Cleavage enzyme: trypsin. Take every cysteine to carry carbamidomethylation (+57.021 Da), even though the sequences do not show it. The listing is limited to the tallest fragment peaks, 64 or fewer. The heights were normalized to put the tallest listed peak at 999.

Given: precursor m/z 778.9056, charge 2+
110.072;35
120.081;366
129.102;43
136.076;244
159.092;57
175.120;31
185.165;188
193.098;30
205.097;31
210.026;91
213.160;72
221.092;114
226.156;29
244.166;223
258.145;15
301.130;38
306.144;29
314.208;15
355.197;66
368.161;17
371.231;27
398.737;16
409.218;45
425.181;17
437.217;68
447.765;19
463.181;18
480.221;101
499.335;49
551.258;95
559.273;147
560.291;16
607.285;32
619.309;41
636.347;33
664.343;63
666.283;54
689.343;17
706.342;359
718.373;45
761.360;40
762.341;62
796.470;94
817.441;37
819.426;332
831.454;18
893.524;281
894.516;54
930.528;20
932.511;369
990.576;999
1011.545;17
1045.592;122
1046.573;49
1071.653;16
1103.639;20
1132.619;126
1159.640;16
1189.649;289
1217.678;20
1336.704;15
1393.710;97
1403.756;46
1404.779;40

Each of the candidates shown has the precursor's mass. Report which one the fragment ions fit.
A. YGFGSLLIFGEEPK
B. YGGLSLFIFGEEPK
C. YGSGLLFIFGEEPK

Chosen: A (YGFGSLLIFGEEPK). Number of matched b and y ions: 12 for A, 7 for B and 7 for C.

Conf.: 0.99
Explained peaks: 932.511 y(8); 120.081 Imm-F; 706.342 y(6); 819.426 y(7); 1189.649 y(11); 136.076 Imm-Y; 244.166 y(2); 559.273 y(5); 1132.619 y(10); 1045.592 y(9); 221.092 b(2); 355.197 y(3)-18; 129.102 y(1)-18; 607.285 b(6)-18; 205.097 internal GF; 193.098 a(2); 226.156 y(2)-18; 371.231 internal GSLL; 463.181 internal FGEE; 368.161 b(3); 425.181 b(4); 314.208 internal SLL; 1336.704 y(12); 258.145 internal GSL